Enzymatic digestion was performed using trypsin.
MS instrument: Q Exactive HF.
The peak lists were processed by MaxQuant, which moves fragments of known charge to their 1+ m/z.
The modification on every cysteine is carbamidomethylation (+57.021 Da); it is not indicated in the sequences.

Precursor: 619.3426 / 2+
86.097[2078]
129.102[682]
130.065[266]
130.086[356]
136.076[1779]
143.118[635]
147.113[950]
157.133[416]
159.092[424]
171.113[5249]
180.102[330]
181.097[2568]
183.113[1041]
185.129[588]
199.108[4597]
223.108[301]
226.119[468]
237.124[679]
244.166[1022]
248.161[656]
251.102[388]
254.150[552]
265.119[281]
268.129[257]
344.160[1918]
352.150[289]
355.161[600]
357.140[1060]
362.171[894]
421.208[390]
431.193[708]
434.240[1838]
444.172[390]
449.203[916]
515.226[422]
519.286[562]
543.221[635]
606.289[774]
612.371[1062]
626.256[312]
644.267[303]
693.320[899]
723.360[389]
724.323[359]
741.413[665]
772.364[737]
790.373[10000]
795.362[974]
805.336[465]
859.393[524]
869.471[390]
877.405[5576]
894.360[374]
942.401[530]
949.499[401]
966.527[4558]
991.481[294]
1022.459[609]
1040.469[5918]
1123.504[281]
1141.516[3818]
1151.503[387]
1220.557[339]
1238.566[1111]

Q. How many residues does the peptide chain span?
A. Length: 12 residues.

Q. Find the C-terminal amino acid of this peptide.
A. Lysine [K].

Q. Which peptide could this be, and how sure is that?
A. ISAPQEPTGLPK 99%

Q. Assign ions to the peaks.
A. 86.097 = imm(L/I), 129.102 = y1-H2O+, 130.086 = y1-NH3+, 147.113 = y1+, 183.113 = b2-H2O+, 244.166 = y2+, 254.150 = b3-H2O+, 519.286 = y10++, 612.371 = y6+, 723.360 = b7+, 741.413 = y7+, 869.471 = y8+, 949.499 = y9-NH3+, 966.527 = y9+